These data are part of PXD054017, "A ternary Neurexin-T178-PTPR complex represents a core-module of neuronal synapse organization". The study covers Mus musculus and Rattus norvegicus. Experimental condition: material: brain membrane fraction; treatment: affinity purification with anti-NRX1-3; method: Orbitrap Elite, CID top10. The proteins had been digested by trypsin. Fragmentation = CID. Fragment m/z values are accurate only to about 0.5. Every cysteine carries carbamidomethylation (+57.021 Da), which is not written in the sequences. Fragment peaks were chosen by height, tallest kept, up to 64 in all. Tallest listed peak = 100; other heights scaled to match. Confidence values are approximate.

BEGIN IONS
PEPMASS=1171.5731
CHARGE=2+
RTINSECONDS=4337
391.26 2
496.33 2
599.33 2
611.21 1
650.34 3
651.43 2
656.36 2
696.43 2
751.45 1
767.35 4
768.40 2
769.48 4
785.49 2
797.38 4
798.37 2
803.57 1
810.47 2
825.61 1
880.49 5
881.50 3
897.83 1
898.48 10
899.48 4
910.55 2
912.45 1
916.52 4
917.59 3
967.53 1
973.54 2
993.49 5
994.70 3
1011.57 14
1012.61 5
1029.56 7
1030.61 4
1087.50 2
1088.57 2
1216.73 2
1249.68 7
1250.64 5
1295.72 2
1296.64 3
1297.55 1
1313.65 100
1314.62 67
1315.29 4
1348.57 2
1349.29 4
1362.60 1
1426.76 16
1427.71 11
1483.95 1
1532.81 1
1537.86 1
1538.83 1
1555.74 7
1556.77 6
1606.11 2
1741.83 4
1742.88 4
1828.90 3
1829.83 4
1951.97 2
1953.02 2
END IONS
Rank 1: TSVLLSWEIPENYNSAM(ox)PFK [0.99]
Modifications: oxidation on M17; Molecular formula: C107H160N24O33S; Explained intensity: 75%; Bonds covered: 10 of 19; Residues whose order the peaks leave open: T1-L5, P10-E11, S15-M17, P18-K20
Interpreted peaks: 391.26 y3, 496.33 b5-18, 696.43 y6, 769.48 b7-18, 810.47 y7, 898.48 b8-18, 916.52 b8, 917.59 b8 iso1, 973.54 y8, 1011.57 b9-18, 1029.56 b9, 1030.61 b9 iso1, 1087.50 y9, 1088.57 y9 iso1, 1296.64 y11-17, 1297.55 y11-17 iso1, 1313.65 y11, 1314.62 y11 iso1, 1426.76 y12, 1427.71 y12 iso1, 1532.81 b13, 1555.74 y13, 1556.77 y13 iso1, 1741.83 y14, 1742.88 y14 iso1, 1828.90 y15, 1951.97 b17, 1953.02 b17 iso1